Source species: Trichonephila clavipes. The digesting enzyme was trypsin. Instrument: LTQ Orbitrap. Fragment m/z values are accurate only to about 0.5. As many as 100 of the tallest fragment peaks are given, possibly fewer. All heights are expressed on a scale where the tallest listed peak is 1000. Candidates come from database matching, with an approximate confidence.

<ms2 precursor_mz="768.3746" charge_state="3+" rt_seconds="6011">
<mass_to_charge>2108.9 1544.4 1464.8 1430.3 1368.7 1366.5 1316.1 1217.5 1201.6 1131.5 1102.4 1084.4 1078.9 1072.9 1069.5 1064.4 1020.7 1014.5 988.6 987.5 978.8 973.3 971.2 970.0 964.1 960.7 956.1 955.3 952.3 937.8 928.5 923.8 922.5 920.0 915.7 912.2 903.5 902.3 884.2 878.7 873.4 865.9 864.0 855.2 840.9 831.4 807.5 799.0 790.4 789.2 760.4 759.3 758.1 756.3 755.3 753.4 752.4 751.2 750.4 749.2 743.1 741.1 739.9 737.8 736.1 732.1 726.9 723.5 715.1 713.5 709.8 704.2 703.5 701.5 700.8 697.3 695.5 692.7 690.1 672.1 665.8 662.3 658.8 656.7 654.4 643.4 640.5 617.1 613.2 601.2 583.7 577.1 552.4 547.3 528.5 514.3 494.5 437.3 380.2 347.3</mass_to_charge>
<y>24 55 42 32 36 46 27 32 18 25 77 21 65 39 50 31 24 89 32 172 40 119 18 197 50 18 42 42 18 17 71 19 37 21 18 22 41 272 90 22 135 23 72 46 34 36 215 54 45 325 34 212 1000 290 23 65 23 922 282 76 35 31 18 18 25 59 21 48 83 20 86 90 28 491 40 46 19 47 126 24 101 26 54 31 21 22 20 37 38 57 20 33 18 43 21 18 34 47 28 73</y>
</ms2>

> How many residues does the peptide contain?
22 amino acid residues.

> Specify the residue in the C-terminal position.
Residue: lysine (K).

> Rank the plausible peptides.
ASSMAELVIAEDVNNPDSIAEK
Chance of being right: 0.99

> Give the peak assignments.
547.3 = y5, 662.3 = y6 +D, 759.3 = y7 +P, 380.2 = y7^2, 873.4 = y8 +N, 437.3 = y8^2, 987.5 = y9 +N, 601.2 = y11^2 +DV, 665.8 = y12^2 +E, 701.5 = y13^2 +A, 758.1 = y14^2 +I, 807.5 = y15^2 +V, 864.0 = y16^2 +L, 928.5 = y17^2 +E, 964.1 = y18^2 +A, 1072.9 = y20^2 +SM, 577.1 = b6, 690.1 = b7 +L, 789.2 = b8 +V, 902.3 = b9 +I, 973.3 = b10 +A, 1102.4 = b11 +E, 1217.5 = b12 +D, 658.8 = b13^2 +V, 878.7 = b17^2, 922.5 = b18^2 +S, 978.8 = b19^2 +I, 1014.5 = b20^2 +A, 1078.9 = b21^2 +E, 672.1 = b7-18, 884.2 = b9-18, 1084.4 = b11-18, 970.0 = b19-18^2, 760.4 = y7 iso1, 790.4 = b8 iso1, 903.5 = b9 iso1, 988.6 = y9 iso1

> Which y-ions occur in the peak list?
y5, y6, y7, y8, y9, y11, y12, y13, y14, y15, y16, y17, y18 and y20.

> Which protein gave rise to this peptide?
Aciniform spidroin 1A variant 1 (AcSp1A1, A0A8X6WHC4), residues 100 to 121; it is shared, with other genes numbering 1.

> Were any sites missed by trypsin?
None were missed.